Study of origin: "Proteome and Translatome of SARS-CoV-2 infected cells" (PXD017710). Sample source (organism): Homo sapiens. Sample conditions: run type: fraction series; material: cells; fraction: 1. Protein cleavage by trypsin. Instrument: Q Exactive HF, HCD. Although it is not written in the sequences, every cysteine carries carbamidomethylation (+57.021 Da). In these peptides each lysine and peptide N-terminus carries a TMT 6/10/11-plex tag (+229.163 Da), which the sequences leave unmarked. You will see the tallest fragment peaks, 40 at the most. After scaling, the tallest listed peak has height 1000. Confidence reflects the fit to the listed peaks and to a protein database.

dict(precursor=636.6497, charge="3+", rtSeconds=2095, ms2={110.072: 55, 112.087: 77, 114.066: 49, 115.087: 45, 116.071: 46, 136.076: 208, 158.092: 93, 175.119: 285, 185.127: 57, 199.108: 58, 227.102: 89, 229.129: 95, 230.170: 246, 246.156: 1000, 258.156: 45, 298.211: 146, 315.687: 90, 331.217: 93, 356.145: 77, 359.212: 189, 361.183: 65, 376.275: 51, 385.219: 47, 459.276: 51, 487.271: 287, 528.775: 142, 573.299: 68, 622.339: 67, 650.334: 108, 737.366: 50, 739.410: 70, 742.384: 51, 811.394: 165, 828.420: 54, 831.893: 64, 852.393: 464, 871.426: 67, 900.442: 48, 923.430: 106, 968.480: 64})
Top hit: EQYSDAPEEIRDAR
Estimated confidence: 0.99
Competing matches: nothing close
Modifications: only the fixed ones; Cleavages seen: 10 of 13; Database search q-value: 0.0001; From protein: Neuroguidin (NGDN, Q8NEJ9); Protein's organism: Homo sapiens
Peaks accounted for: 175.119 -> y1, 246.156 -> y2, 361.183 -> y3, 315.687 -> y5++, 528.775 -> y9++, 359.212 -> b1, 487.271 -> b2, 650.334 -> b3, 737.366 -> b4, 852.393 -> b5, 923.430 -> b6, 831.893 -> b12++, 158.092 -> y1-NH3, 229.129 -> y2-NH3, 742.384 -> y6-NH3, 871.426 -> y7-NH3, 968.480 -> y8-NH3, 331.217 -> a1, 459.276 -> a2, 622.339 -> a3, 199.108 -> internal-PE-CO, 227.102 -> internal-PE, 356.145 -> internal-PEE, 385.219 -> internal-IRD, 112.087 -> R-NH3 immonium, 136.076 -> Y immonium, 230.170 -> tag ion